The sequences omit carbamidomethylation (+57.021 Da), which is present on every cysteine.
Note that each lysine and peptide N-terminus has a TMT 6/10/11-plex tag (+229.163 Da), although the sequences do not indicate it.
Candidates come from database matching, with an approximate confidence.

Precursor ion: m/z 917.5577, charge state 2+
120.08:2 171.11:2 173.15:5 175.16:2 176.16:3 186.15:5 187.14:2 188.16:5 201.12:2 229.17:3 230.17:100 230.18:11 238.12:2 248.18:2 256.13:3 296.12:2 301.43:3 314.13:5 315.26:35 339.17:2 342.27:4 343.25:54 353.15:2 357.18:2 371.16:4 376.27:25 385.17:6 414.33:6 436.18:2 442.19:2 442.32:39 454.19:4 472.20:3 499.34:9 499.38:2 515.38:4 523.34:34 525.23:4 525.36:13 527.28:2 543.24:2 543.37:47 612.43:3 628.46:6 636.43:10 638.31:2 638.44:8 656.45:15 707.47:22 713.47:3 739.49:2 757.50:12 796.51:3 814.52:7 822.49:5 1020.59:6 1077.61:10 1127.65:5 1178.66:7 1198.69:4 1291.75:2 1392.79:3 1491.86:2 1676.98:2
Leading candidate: IVTITGPTDAIFK
Estimated confidence: 99%
Monoisotopic mass: 1833.1017 Da; Error: -0.5 ppm; Backbone bonds with an ion: 11 of 12; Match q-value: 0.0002; Organism: Mus musculus
Assignments: 376.27 -> y1; 523.34 -> y2; 636.43 -> y3; 707.47 -> y4; 822.49 -> y5; 1020.59 -> y7; 1077.61 -> y8; 1178.66 -> y9; 1291.75 -> y10; 1392.79 -> y11; 1491.86 -> y12; 343.25 -> b1; 442.32 -> b2; 543.37 -> b3; 656.45 -> b4; 757.50 -> b5; 814.52 -> b6; 1127.65 -> b9; 1198.69 -> b10; 525.36 -> b3-H2O; 638.44 -> b4-H2O; 739.49 -> b5-H2O; 796.51 -> b6-H2O; 315.26 -> a1; 414.33 -> a2; 515.38 -> a3; 628.46 -> a4; 201.12 -> int(VT); 238.12 -> int(TGP-H2O); 256.13 -> int(TGP); 296.12 -> int(PTD-H2O); 314.13 -> int(PTD); 357.18 -> int(TGPT); 371.16 -> int(GPTD); 385.17 -> int(PTDA); 120.08 -> imm(F); 230.17 -> intact tag

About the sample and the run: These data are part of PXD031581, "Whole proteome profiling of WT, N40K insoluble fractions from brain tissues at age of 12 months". This one is from Mus musculus. Recorded for this sample: run type: fraction series; material: hippocampus; time: 12 months of age; extract: RIPA-insoluble fraction (8 M urea, 2% SDS); tmt mix: wild type and N40K transgenic; fraction: 30. Protease used: trypsin. MS/MS on Q Exactive HF, fragmentation by HCD.